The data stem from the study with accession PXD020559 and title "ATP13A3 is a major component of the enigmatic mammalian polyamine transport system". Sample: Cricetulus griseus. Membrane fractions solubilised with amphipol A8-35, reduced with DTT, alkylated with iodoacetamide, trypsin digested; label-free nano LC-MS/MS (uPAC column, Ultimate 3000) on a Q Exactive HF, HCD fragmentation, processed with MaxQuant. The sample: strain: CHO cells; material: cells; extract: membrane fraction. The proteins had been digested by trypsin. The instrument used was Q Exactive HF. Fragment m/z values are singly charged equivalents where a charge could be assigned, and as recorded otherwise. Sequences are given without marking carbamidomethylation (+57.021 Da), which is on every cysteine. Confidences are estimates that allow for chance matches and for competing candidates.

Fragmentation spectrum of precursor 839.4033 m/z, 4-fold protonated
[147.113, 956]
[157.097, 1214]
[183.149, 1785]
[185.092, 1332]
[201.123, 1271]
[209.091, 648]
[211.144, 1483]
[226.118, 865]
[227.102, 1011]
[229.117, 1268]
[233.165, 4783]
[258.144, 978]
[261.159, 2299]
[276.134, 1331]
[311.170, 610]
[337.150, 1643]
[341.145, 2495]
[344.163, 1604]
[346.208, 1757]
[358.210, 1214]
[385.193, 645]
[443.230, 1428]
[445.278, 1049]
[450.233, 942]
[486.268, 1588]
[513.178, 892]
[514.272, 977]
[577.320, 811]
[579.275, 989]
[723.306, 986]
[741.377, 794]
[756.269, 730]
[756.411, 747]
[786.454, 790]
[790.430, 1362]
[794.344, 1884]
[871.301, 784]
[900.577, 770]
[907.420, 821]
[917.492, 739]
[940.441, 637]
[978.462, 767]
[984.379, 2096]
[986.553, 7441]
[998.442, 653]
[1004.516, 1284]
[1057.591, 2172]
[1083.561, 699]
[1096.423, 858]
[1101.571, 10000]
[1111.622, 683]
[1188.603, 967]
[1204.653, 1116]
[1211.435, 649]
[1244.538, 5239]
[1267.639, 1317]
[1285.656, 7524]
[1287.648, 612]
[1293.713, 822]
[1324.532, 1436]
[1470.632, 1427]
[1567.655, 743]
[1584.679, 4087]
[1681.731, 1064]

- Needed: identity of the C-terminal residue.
  K = lysine.

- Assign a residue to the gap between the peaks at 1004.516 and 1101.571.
  Gap: 97.055 | Match: proline (P) | Residue mass: 97.053

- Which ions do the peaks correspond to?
  y1 = 147.113, y3 = 346.208, y4 = 445.278, y7 = 786.454, y8 = 917.492, y9 = 1004.516, y10 = 1101.571, y11 = 1188.603, y12 = 1285.656, b2 = 261.159, b10 = 1244.538, b12 = 1470.632, b13 = 1584.679, b14 = 1681.731, y2-NH3 = 258.144, y10-H2O = 1083.561, y12-H2O = 1267.639, b13-NH3 = 1567.655, a2 = 233.165, PS-CO internal = 157.097, PL-CO internal = 183.149, PS internal = 185.092, LD-CO internal = 201.123, PE-H2O internal = 209.091, PL internal = 211.144, QP internal = 226.118, PE internal = 227.102, LD internal = 229.117, FQ internal = 276.134, PEN internal = 341.145, PLF internal = 358.210, PLFQ internal = 486.268, HEMD internal = 513.178

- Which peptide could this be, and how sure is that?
  FILDGWHEMDPENPLFQPSPSMNNLVAQK
Posterior probability: 99%

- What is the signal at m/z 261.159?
  The peak at m/z 261.159 is assigned to b2, which represents the first 2 residues (FI), charge 1+.